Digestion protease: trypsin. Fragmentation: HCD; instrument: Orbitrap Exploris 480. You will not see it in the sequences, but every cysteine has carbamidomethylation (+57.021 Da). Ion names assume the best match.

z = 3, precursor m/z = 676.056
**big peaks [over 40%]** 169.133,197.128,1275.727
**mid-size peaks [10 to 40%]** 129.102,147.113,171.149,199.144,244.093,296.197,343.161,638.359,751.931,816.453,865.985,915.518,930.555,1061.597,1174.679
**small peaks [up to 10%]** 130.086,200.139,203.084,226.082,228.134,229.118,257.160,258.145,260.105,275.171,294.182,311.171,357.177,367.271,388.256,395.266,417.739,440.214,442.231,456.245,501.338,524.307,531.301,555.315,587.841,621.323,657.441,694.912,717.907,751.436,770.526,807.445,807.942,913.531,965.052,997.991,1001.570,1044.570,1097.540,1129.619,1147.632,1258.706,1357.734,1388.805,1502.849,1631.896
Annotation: 147.113 y1 +K, 275.171 y2 +Q, 388.256 y3 +L, 501.338 y4 +I, 657.441 y5 +R, 770.526 y6 +L, 930.555 y7 +C, 1061.597 y8 +M, 531.301 y8(2+), 1174.679 y9 +L, 587.841 y9(2+), 1275.727 y10 +T, 1388.805 y11 +I, 694.912 y11(2+), 1502.849 y12 +N, 751.931 y12(2+), 1631.896 y13 +E, 816.453 y13(2+), 865.985 y14(2+) +V, 915.518 y15(2+) +V, 965.052 y16(2+) +V, 197.128 b2 +PV, 296.197 b3 +V, 395.266 b4 +V, 524.307 b5 +E, 751.436 b7 +NI, 129.102 y1-H2O, 130.086 y1-NH3, 257.160 y2-H2O, 258.145 y2-NH3, 913.531 y7-NH3, 1044.570 y8-NH3, 1258.706 y10-NH3, 807.445 y13-H2O(2+), 807.942 y13-NH3(2+), 621.323 b6-NH3, 169.133 a2, 367.271 a4, 171.149 int. VV-CO, 199.144 int. VV, 200.139 int. NI-CO, 226.082 int. EN-H2O, 228.134 int. NI, 229.118 int. VE, 244.093 int. EN, 343.161 int. VEN, 357.177 int. ENI, 442.231 int. VVEN, 456.245 int. VENI
Proposed peptide: PVVVENITLMCLRILQK - near certain, 99%
Chemical formula: C90H160N24O24S2 | Cleavages seen: 16 of 16 | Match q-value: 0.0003 | Measured neutral mass: 2025.146 Da | Cleavage: one end was not made by the enzyme | Order not shown by the fragments: none